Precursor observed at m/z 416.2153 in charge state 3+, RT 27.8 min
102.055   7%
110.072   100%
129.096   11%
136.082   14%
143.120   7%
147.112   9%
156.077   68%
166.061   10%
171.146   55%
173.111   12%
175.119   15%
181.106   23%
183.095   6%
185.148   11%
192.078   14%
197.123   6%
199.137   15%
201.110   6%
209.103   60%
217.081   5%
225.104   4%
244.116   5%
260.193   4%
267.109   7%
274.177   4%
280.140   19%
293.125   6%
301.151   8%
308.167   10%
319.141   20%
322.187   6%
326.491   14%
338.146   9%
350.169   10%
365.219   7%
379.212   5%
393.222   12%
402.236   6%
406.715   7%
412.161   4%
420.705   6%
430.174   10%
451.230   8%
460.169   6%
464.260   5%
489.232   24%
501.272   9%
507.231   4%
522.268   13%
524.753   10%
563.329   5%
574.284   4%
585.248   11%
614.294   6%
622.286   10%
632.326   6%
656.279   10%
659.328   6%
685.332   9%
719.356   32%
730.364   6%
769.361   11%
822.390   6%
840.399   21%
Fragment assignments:
y1 156.077
y2 319.141
y4 585.248
y4^2+ 293.125
y5 656.279
y6 769.361
y7 840.399
y7^2+ 420.705
y8^2+ 489.232
y8^3+ 326.491
y9^2+ 524.753
y9^3+ 350.169
y10^2+ 574.284
y3-H2O 430.174
y7-H2O 822.390
a2 171.146
AH internal 209.103
HE internal 267.109
AHA internal 280.140
HAL internal 322.187
AHE internal 338.146
VAHA internal 379.212
AHAL internal 393.222
LAHE internal 451.230
imm. E 102.055
imm. H 110.072
Leading candidate: VVAHALAHEYH [secure]
Modifications: none
Precursor error: -1.1 ppm
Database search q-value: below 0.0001
Measured neutral mass: 1245.624 Da
Stretches of unproven order: H8-E9

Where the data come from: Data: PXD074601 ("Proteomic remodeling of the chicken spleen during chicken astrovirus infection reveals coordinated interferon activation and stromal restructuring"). Taxon: Gallus gallus. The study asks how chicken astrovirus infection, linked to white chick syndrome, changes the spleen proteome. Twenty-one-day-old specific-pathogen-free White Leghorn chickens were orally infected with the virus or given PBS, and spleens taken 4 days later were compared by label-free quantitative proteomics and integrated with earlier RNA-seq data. Recorded for this sample: strain: specific-pathogen-free White Leghorn; material: spleen; time: 4 days post-infection. Enzyme used for proteolysis: trypsin. Instrument = Q Exactive.